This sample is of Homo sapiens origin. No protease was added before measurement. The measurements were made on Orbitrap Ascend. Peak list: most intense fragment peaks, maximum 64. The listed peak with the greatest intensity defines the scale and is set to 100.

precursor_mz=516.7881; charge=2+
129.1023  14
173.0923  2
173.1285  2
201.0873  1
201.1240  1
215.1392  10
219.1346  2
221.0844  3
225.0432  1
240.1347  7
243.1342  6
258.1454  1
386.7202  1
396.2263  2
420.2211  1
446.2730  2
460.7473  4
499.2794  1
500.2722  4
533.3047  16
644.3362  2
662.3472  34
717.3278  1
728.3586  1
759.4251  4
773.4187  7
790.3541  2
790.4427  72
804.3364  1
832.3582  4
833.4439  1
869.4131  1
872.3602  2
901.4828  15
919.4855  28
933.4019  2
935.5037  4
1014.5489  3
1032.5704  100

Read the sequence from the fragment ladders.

The precursor has m/z 516.7881 and charge 2+, which gives a neutral mass of 1031.562 Da.

Stepping through the y ions from the C-terminus, beginning from water plus a proton (19.018):
y2 219.1346: +200.1168 = perhaps L/I + S, or T + V (order unknown)
y4 446.2730: +227.1384 = perhaps A + R, or L/I + N, or Q + V (order unknown)
y5 533.3047: +87.0317 = S
y6 662.3472: +129.0425 = E
y7 790.4427: +128.0955 = K
y8 919.4855: +129.0428 = E
Intact peptide (MH+) less the final y ion: 113.08 = L/I

b ions: N-terminus first, starting mass one proton (1.007):
b2 243.1342: +242.1269 = perhaps E + L/I, or K + N (order unknown)
b4 500.2722: +257.1380 = perhaps E + K, or R + T (order unknown)
b? 901.4828: +401.2106 = an unassigned stretch
Last b ion to MH+ minus water: 113.08 = L/I

The complement of y 219.1346 lies 87.04 from b 901.4828: S

What the steps support is LEKES{227.1384}SL; they leave the rest open. L stands for leucine or isoleucine, which have the same mass.

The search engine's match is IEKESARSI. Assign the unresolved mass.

227.1384 = AR (calculated 227.138)
The peptide's calculated mass is 1031.561 Da.

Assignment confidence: 0.99
Annotation:
- y2-H2O, 201.1240
- a2, 215.1392
- y2, 219.1346
- int. EK-H2O, 240.1347
- b2, 243.1342
- int. EK, 258.1454
- y7-H2O++, 386.7202
- y4, 446.2730
- b4, 500.2722
- y5, 533.3047
- y6-H2O, 644.3362
- y6, 662.3472
- y7-NH3, 773.4187
- y7, 790.4427
- b8, 901.4828
- y8, 919.4855
- p, 1032.5704